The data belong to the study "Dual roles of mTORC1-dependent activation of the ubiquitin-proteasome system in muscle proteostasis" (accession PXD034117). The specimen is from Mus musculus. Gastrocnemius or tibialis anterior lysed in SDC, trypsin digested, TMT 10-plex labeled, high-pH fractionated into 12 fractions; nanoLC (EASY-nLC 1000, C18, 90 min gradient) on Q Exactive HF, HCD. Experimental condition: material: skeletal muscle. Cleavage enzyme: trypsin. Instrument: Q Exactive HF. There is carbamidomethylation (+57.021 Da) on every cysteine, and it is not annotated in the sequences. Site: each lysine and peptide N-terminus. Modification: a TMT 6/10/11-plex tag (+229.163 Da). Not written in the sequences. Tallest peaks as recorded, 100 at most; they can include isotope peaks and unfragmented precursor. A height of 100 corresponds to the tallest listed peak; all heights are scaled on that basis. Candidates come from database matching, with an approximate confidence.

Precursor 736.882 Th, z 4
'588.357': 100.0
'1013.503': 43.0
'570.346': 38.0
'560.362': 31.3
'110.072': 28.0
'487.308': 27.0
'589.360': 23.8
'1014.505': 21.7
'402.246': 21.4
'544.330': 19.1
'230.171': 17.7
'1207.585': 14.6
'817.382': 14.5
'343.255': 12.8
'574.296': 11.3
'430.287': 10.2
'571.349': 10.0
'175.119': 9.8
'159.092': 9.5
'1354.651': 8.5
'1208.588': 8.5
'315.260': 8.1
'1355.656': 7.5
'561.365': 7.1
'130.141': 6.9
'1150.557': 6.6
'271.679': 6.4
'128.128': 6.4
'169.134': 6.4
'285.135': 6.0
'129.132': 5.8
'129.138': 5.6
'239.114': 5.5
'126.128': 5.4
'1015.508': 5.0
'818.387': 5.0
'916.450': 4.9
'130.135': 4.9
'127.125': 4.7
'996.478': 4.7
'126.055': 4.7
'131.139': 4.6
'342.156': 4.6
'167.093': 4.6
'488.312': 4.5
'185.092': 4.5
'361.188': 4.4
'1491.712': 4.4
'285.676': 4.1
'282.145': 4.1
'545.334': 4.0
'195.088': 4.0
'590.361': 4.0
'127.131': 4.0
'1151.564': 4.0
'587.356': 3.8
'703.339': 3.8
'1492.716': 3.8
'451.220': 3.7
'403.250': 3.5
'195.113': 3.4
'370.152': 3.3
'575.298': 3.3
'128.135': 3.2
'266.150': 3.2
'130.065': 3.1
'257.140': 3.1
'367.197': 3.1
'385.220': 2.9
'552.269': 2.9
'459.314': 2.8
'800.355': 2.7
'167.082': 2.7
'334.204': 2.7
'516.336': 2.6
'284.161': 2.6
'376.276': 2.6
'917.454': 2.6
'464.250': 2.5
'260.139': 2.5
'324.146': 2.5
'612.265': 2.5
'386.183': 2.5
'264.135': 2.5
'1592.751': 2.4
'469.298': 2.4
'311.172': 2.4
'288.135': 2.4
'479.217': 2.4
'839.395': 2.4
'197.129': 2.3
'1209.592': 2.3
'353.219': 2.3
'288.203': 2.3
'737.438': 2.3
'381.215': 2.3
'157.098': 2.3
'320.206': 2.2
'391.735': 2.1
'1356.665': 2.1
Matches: {"ISGTPPPSVTWTHFGHPVNEGDNLR": "firm"}
Elemental formula: C129[13C]4H199N36[15N]O39
Calculated monoisotopic mass: 2943.4830 Da
Share of listed intensity explained: 89%
Cleavages seen: 17 of 24
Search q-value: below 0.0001
Species: Mus musculus
Precursor neutral mass: 2943.499 Da
Order taken from the database: P5-W11, G21-D22
Labelled peaks:
mz,ion
588.357,b4
1013.503,y9
570.346,b4-H2O
560.362,a4
110.072,imm H
487.308,b3
589.360,b4 13C
1014.505,y9 13C
402.246,y3
230.171,intact tag
1207.585,y11
817.382,y7
343.255,b1
574.296,y5
430.287,b2
571.349,b4-H2O 13C
175.119,y1
159.092,imm W
1354.651,y12
1208.588,y11 13C
315.260,a1
1355.656,y12 13C
561.365,a4 13C
130.141,tag reporter
1150.557,y10
128.128,tag reporter
169.134,internal-PV-CO
285.135,internal-HF
129.132,tag reporter
129.138,tag reporter
239.114,internal-TH
126.128,tag reporter
1015.508,y9 13C2
818.387,y7 13C
916.450,y8
130.135,tag reporter
127.125,tag reporter
996.478,y9-NH3
131.139,tag reporter
342.156,internal-HFG
167.093,internal-GH-CO
488.312,b3 13C
185.092,internal-PS
1491.712,y13
282.145,internal-PPS
195.088,internal-GH
590.361,b4 13C2
127.131,tag reporter
1151.564,y10 13C
703.339,y6
1492.716,y13 13C
403.250,y3 13C
195.113,internal-PP
575.298,y5 13C
128.135,tag reporter
266.150,internal-PSV-H2O
257.140,internal-HF-CO
385.220,y3-NH3
459.314,a3
800.355,y7-NH3
167.082,internal-PS-H2O
284.161,internal-PSV
917.454,y8 13C
260.139,internal-TW-CO
612.265,internal-PVNEGD
386.183,internal-THF
264.135,internal-PPS-H2O
1592.751,y14
469.298,b3-H2O
311.172,internal-PVN
288.135,internal-TW
479.217,internal-HFGH
197.129,internal-PV
1209.592,y11 13C2
288.203,y2
381.215,internal-PPSV
157.098,internal-PS-CO
1356.665,y12 13C2